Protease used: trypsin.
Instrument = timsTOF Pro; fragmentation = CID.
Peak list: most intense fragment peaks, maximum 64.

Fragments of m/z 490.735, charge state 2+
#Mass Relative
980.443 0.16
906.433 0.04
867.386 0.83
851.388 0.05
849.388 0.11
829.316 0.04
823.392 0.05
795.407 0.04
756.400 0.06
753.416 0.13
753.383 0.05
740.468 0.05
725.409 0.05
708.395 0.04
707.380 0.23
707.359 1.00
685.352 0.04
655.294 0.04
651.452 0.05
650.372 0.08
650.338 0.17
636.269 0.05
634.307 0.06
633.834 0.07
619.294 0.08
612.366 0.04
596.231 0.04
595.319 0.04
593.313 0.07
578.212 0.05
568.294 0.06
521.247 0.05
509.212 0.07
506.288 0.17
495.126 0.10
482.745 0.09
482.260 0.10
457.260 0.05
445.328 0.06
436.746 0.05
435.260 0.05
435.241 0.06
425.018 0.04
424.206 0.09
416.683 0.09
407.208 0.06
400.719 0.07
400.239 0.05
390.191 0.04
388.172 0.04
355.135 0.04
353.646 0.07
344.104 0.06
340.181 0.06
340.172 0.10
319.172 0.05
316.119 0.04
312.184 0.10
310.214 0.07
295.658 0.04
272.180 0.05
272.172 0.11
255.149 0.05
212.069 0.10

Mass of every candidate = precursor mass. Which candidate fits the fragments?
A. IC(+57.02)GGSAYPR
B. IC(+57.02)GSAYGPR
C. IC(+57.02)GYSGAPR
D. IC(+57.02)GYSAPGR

Candidate A. Per candidate, the matched b and y ions number 7 for A, 4 for B, 4 for C and 3 for D.

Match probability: 0.99
Peak identities:
y2 272.172
y3 435.241
y4 506.288
y5 593.313
y6 650.338
y7 707.359
y8 867.386
b4 388.172
y2-17 255.149
y8-18 849.388